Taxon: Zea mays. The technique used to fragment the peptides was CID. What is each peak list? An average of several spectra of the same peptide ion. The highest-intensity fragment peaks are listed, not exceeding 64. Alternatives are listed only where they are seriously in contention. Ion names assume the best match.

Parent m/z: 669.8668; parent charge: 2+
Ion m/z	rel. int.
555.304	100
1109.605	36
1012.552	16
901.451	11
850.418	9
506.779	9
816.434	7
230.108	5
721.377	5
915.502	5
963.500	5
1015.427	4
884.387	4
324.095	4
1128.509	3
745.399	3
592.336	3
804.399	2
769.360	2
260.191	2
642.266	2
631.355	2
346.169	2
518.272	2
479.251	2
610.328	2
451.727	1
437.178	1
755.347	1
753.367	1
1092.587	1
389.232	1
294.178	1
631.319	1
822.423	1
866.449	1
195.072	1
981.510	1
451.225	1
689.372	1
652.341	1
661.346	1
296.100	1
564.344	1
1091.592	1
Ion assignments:
260.191 → y2
389.232 → y3
518.272 → y4
631.355 → y5
745.399 → y6
816.434 → y7
915.502 → y8
1012.552 → y9
506.779 → y9 2+
1109.605 → y10
555.304 → y10 2+
230.108 → b2
1091.592 → y10-H2O
1092.587 → y10-NH3
610.328 → y11-H2O 2+
804.399 → b8-NH3
661.346 → precursor-NH3 2+
294.178 → internal PPV
479.251 → internal PPVAN
592.336 → internal PPVANL
Proposed sequence: TQPPVANLEELK
Conf.: 99%
Modified residues: none
Chemical formula: C59H99N15O20
Theoretical neutral mass: 1337.7191 Da
Residues the ladder does not order: T1-Q2, L11-K12